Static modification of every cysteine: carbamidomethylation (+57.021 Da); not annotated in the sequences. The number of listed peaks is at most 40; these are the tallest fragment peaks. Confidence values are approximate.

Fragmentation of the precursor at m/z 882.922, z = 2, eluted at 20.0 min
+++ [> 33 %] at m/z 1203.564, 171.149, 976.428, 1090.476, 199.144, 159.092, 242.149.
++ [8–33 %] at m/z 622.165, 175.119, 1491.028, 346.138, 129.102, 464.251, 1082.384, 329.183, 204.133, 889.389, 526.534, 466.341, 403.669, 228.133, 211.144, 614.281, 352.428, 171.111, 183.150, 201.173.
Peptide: VVESFLNSGNRPEWM (prob. 90%)
Mods: none | Molecular formula: C78H117N21O24S | Calculated monoisotopic mass: 1763.8301 Da | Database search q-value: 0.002 | Source protein: Bifunctional DNA-directed RNA polymerase subunit beta-beta' (rpoBC, O25806) | Protein positions: 1612-1626 | Termini: one end was not made by the enzyme | Residues the ladder does not order: E3-L6, G9-M15
Ions assigned:
159.092 → imm W
171.149 → a2
199.144 → b2
228.133 → LN internal
889.389 → y7
976.428 → y8
1090.476 → y9

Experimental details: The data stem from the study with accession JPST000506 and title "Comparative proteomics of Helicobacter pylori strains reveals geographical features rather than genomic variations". Experimental condition: organism: Helicobacter pylori. Proteins were proteolysed with trypsin.